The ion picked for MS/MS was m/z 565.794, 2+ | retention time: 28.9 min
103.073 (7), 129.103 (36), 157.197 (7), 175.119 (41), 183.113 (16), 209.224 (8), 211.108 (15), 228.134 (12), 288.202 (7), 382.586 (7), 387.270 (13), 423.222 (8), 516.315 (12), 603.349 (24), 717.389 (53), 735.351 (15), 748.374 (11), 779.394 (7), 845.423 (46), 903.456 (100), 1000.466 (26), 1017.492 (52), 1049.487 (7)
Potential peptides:
1. INGENSEVIR - 99%
Modified residues: none | Elemental formula: C46H79N15O18 | Calculated mass: 1129.5728 Da | Matched intensity: 67% | Bond coverage: 8 of 9 | Protein: Low-density lipoprotein receptor-related protein 2 (LRP2, P98164) | Protein positions: 2263-2272 | Species: Homo sapiens | Order taken from the database: G3-E4
Annotation:
903.456,y8
717.389,y6
1017.492,y9
175.119,y1
1000.466,y9-17
603.349,y5
211.108,b2-17
387.270,y3
228.134,b2
516.315,y4
288.202,y2

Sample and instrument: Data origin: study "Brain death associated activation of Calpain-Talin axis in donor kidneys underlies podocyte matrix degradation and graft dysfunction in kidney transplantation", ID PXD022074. Sample origin: Homo sapiens. Sample conditions: run type: fraction series; material: kidney cortex biopsy, pooled; fraction: gel slice 01. Digest: trypsin. Recorded on Q Exactive HF.